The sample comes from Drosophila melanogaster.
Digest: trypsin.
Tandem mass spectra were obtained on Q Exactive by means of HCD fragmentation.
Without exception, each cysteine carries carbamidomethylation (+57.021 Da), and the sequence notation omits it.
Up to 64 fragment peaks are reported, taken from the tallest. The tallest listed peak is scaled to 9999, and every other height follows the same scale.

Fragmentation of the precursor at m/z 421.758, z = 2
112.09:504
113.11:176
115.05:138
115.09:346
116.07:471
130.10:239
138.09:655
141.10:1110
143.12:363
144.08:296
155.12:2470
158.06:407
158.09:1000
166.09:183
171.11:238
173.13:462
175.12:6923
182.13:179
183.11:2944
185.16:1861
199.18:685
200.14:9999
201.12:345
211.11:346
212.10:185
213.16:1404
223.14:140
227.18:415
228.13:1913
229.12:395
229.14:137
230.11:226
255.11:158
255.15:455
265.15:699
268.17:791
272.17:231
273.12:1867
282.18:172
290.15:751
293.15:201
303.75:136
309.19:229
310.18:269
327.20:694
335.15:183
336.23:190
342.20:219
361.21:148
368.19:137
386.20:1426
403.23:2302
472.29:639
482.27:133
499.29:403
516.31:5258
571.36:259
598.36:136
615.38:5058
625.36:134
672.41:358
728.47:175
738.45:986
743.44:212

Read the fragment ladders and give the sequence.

Neutral precursor mass: 841.501 Da, from m/z 421.758 at charge 2+.

y ladder, read from the C-terminal end, beginning with water plus a proton (19.018):
y1 175.12: +156.10 = R
y2 290.15: +115.03 = D
y3 403.23: +113.08 = L/I
y4 516.31: +113.08 = L/I
y5 615.38: +99.07 = V
y6 728.47: +113.09 = L/I
Taking the last y ion from MH+ leaves 114.04 = N

b series from the N-terminal end, starting value H+ (1.007):
b2 228.13: +227.12 = possibly A + R, or L/I + N, or Q + V
b3 327.20: +99.07 = V

The match is the peptide NLVILDR. Its calculated mass is 841.502 Da. Telling L from I takes more than these masses.

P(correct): 0.99
Annotated peaks: Imm-R-NH3 112.09 | y1-NH3 158.09 | y1 175.12 | internal LV-CO 185.16 | internal IL-CO 199.18 | a2 200.14 | internal LD-CO 201.12 | b2-NH3 211.11 | internal LV 213.16 | internal IL 227.18 | b2 228.13 | internal LD 229.12 | y2-NH3 273.12 | y2 290.15 | b3-H2O 309.19 | b3-NH3 310.18 | b3 327.20 | internal ILD 342.20 | y3-NH3 386.20 | y3 403.23 | y4-NH3 499.29 | y4 516.31 | y5-NH3 598.36 | y5 615.38 | y6 728.47